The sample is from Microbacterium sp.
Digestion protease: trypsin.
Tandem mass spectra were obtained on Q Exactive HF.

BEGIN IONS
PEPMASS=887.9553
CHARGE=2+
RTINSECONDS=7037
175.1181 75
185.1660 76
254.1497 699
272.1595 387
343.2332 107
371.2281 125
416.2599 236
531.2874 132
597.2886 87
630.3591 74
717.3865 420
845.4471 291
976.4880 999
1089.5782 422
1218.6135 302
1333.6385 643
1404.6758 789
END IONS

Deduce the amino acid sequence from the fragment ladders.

Precursor at m/z 887.9553 and 2+, hence neutral mass 1773.896 Da.

y series, read from the C-terminus, starting from water plus a proton (19.018):
y1 175.1181: +156.1003 = R
y3 416.2599: +241.1418 = a mass that would fit L/I + Q
y4 531.2874: +115.0275 = D
y5 630.3591: +99.0717 = V
y6 717.3865: +87.0274 = S
y7 845.4471: +128.0606 = Q
y8 976.4880: +131.0409 = M
y9 1089.5782: +113.0902 = L/I
y10 1218.6135: +129.0353 = E
y11 1333.6385: +115.0250 = D
y12 1404.6758: +71.0373 = A
Step from the last y ion to MH+: 370.23 = a gap (residues unknown)

Stepping through the b ions from the N-terminus, beginning from a proton (1.007):
b? 272.1595: +271.1522 = a gap (residues unknown)
b? 371.2281: +99.0686 = V

Reading, N- to C-terminus: [271.1522]VADELMQSVD[241.1418]R (unresolved stretches are given as masses). Read L as L or I.

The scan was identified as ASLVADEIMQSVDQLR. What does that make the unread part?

Gap 271.1522 -> ASL (271.153)
Gap 241.1418 -> QL (241.143)
Its calculated mass is 1773.893 Da, and the precursor gives 1773.896.

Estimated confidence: 99%
Annotated peaks: 175.12 [y1], 416.26 [y3], 531.29 [y4], 630.36 [y5], 717.39 [y6], 845.45 [y7], 976.49 [y8], 1089.58 [y9], 1218.61 [y10], 1333.64 [y11], 1404.68 [y12], 272.16 [b3], 371.23 [b4], 254.15 [b3-H2O], 343.23 [a4]